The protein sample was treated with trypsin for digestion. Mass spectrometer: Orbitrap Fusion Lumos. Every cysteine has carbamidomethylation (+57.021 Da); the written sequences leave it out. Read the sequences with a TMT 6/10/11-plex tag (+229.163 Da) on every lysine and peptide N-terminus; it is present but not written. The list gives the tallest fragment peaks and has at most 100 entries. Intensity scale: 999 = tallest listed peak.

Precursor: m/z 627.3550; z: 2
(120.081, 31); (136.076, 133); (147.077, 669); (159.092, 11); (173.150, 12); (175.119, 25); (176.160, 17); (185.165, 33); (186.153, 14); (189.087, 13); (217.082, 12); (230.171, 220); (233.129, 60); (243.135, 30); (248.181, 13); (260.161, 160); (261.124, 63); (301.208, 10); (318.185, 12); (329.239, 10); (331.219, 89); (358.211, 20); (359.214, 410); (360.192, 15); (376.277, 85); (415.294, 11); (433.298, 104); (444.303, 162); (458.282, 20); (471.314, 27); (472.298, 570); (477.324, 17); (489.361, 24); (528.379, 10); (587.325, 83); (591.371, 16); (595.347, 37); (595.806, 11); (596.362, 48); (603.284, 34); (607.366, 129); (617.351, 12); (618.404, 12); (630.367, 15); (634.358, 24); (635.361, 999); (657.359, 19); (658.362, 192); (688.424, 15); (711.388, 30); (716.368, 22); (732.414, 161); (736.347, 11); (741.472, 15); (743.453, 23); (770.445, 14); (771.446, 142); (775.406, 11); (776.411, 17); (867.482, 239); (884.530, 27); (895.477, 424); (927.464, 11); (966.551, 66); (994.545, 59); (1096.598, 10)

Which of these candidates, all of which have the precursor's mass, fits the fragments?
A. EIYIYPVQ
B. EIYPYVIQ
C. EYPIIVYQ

Option: B; peptide: EIYPYVIQ. Count the b and y ions that match: 5 for A, 8 for B and 4 for C.

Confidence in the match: high
Fragment annotation:
  136.08 imm. Y
  147.08 y1
  230.17 cleaved tag
  233.13 int YP-CO
  243.14 y2-NH3
  260.16 y2
  261.12 int YP
  331.22 a1
  359.21 b1
  360.19 int PYV
  444.30 a2
  472.30 b2
  607.37 a3
  617.35 b3-H2O
  635.36 b3
  732.41 b4
  867.48 a5
  895.48 b5
  966.55 a6
  994.55 b6